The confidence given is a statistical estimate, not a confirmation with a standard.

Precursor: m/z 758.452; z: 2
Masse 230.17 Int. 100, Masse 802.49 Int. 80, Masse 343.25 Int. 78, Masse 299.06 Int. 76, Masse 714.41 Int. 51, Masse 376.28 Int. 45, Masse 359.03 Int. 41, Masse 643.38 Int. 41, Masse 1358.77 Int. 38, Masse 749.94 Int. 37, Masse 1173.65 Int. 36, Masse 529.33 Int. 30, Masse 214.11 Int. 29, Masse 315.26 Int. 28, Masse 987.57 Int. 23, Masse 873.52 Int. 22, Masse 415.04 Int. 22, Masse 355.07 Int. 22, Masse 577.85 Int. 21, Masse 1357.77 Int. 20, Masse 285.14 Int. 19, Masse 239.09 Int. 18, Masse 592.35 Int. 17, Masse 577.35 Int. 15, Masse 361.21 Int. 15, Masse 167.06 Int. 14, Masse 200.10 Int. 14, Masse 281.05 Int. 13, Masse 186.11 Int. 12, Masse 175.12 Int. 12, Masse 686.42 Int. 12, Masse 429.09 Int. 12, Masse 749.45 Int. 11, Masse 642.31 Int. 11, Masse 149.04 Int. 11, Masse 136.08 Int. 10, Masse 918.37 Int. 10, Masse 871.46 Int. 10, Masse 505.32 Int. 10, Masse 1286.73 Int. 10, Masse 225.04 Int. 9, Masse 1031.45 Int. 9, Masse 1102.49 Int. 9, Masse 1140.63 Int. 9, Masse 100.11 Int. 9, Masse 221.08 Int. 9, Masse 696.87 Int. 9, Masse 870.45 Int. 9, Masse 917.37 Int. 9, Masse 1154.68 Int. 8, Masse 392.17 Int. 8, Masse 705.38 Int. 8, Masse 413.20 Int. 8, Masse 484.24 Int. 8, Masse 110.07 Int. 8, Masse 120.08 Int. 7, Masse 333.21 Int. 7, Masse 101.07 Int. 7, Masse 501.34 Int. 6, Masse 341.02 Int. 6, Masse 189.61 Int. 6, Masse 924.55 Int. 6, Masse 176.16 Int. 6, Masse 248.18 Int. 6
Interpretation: [TMT6plex]-LWNAPLSEK[TMT6plex] (confidence 99%)
Elemental formula: C65[13C]8H116N14[15N]2O18
Theoretical neutral mass: 1514.8863 Da
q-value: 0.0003
Protein: CGGC domain-containing protein (DQK91_17580, A0A6P1ZGI5)
Order not shown by the fragments: P5-L6
Peak annotations: 230.17 [intact tag] | 315.26 [a1] | 343.25 [b1] | 376.28 [y1] | 501.34 [a2] | 505.32 [y2] | 529.33 [b2] | 592.35 [y3] | 643.38 [b3] | 686.42 [a4] | 714.41 [b4] | 749.45 [p-H2O++] | 749.94 [p-NH3++] | 802.49 [y5] | 873.52 [y6] | 924.55 [b6] | 987.57 [y7] | 1140.63 [b8] | 1173.65 [y8]

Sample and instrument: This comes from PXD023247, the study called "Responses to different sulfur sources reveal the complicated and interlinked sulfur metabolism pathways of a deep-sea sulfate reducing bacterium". Organism: Oceanidesulfovibrio marinus. Digestion was done with trypsin. Fragment spectra were generated by HCD and measured on Q Exactive Plus.